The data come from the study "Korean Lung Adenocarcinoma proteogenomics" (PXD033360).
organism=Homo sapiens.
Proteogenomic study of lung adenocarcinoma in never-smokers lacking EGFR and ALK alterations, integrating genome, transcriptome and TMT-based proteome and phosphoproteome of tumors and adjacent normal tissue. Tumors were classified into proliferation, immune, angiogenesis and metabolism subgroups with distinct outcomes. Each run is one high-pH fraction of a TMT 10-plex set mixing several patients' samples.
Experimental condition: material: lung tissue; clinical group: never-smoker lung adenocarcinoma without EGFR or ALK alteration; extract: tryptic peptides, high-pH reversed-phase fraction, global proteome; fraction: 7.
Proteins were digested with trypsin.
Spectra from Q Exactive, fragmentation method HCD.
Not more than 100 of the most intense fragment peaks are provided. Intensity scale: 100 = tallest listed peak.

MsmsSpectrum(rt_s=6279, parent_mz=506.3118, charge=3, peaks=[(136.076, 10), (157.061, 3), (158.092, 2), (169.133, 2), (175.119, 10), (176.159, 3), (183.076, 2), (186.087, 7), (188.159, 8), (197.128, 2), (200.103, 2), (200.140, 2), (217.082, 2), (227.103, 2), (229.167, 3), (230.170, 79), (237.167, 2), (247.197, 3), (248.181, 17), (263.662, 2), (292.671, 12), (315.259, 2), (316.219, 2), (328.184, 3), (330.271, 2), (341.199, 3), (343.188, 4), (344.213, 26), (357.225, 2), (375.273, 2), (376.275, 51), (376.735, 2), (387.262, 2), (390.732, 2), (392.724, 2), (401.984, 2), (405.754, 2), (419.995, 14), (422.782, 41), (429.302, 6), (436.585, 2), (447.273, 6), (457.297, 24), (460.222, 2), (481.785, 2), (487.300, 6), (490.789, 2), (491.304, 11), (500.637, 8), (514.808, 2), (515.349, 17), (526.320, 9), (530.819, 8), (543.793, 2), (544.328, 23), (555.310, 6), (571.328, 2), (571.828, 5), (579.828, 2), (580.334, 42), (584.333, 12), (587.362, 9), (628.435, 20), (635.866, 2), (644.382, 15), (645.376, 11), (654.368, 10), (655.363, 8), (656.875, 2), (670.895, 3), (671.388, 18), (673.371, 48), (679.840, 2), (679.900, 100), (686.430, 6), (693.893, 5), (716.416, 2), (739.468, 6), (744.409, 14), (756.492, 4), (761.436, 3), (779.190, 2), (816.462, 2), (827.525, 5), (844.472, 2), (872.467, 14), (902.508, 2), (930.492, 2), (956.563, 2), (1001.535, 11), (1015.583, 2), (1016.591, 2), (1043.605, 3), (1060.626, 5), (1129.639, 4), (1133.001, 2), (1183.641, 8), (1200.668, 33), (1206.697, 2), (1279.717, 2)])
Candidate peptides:
- [+229.1629]-NLSEAQLRK[+229.1629] [firm, 99%]
Mods: a TMT 6/10/11-plex tag on the N-terminus and a TMT 6/10/11-plex tag on K9 | Calculated monoisotopic mass: 1515.9139 Da | Cleavages seen: 7 of 8 | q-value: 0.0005 | Protein: Calmodulin-like protein 5 (CALML5, Q9NZT1) | Location: 43-51 | Protein's organism: Homo sapiens | Order taken from the database: L7-R8
Peak annotations: 230.170 -> tag ion; 316.219 -> a1; 344.213 -> b1; 376.275 -> y1; 387.262 -> y4^2; 422.782 -> y5^2; 429.302 -> a2; 457.297 -> b2; 487.300 -> y6^2; 500.637 -> precursor-NH3^3; 515.349 -> y2-NH3; 526.320 -> b3-H2O; 530.819 -> y7^2; 544.328 -> b3; 571.328 -> b8^2; 587.362 -> y8^2; 628.435 -> y3-NH3; 645.376 -> a4; 655.363 -> b4-H2O; 673.371 -> b4; 716.416 -> a5; 744.409 -> b5; 756.492 -> y4-NH3; 827.525 -> y5-NH3; 844.472 -> a6; 872.467 -> b6; 956.563 -> y6-NH3; 1043.605 -> y7-NH3; 1060.626 -> y7